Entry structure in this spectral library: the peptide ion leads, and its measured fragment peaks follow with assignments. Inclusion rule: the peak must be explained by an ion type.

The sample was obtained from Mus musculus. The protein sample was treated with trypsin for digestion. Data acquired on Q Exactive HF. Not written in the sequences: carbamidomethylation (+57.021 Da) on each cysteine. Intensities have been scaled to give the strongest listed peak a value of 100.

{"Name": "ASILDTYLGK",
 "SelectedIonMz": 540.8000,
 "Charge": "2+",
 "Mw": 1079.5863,
 "peaks": {"129.102": [51, "y1-18"],"136.076": [100, "imm. Y"],"147.113": [36, "y1"],"159.076": [10, "b2"],"204.134": [33, "y2"],"244.166": [73, "a3"],"254.150": [18, "b3-18"],"312.156": [19, "int. LDT-18"],"317.218": [35, "y3"],"330.165": [14, "int. LDT"],"362.133": [24, "int. DTY-18"],"380.145": [14, "int. DTY"],"480.279": [9, "y4"],"581.331": [20, "y5"],"696.356": [24, "y6"],"809.440": [22, "y7"]}}
Assignment confidence: very high

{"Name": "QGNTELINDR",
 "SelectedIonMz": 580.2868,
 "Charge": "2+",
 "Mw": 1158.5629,
 "peaks": {"101.071": [28, "a1"],"102.055": [16, "imm. E"],"158.093": [15, "a2"],"169.061": [14, "b2-17"],"175.119": [100, "y1"],"273.121": [10, "y2-17"],"283.104": [20, "b3-17"],"290.146": [22, "y2"],"384.152": [18, "b4-17"],"387.164": [13, "y3-17"],"404.191": [33, "y3"],"517.275": [54, "y4"],"630.358": [75, "y5"],"741.393": [14, "y6-18"],"759.406": [31, "y6"]}}
Assignment confidence: very high

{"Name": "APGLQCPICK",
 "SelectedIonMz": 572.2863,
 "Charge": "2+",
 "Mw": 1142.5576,
 "peaks": {"101.071": [5, "imm. Q"],"127.086": [10, "int. PG-28"],"129.102": [30, "y1-18"],"130.087": [19, "y1-17"],"133.043": [20, "imm. C(cam)"],"141.102": [37, "a2"],"143.118": [14, "int. GL-28"],"147.113": [19, "y1"],"155.081": [42, "int. PG"],"169.098": [26, "b2"],"171.113": [3, "int. GL"],"183.150": [23, "int. PI-28"],"211.143": [5, "int. PI"],"226.119": [26, "b3"],"242.148": [4, "int. LQ"],"268.166": [20, "int. PGL"],"289.097": [6, "int. QC"],"289.133": [14, "y2-18"],"290.118": [6, "y2-17"],"299.173": [5, "int. GLQ"],"307.144": [100, "y2"],"371.176": [36, "int. CPI"],"396.224": [15, "int. PGLQ"],"420.229": [5, "y3"],"459.206": [4, "int. GLQC"],"467.264": [4, "b5"],"517.280": [73, "y4"],"653.311": [6, "int. PGLQCP"],"677.311": [32, "y5"],"788.345": [36, "y6-17"],"805.378": [5, "y6"],"975.486": [34, "y8"],"1072.523": [17, "y9"]}}
Assignment confidence: very high